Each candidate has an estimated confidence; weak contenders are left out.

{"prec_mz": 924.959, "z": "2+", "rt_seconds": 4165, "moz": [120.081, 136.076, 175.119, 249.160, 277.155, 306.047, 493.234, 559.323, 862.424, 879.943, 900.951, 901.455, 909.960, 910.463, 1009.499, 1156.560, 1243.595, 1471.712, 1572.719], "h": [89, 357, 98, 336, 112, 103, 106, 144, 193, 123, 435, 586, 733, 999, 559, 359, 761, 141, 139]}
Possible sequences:
1. IYTDLSFFTSDAEIAR (prob. 99%)
Chemical formula: C84H125N19O28 | Monoisotopic mass: 1847.8941 Da | Bonds covered: 9 of 15 | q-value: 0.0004 | Protein match: Polyphosphate kinase (ppk, Q57E01) | Order not fixed by the main ion series: I1-Y2, T9-D11, A12-A15
Annotation: 120.081 = immonium F; 136.076 = immonium Y; 175.119 = y1; 249.160 = a2; 277.155 = b2; 493.234 = b4; 559.323 = y5; 862.424 = y8; 1009.499 = y9; 1156.560 = y10; 1243.595 = y11; 1471.712 = y13

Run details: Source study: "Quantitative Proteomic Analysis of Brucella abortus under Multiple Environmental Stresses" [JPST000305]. The biological source of the sample is Brucella abortus. Sample conditions: strain: 104-M; material: cells. The sample was digested using trypsin. For these measurements the instrument was Q Exactive.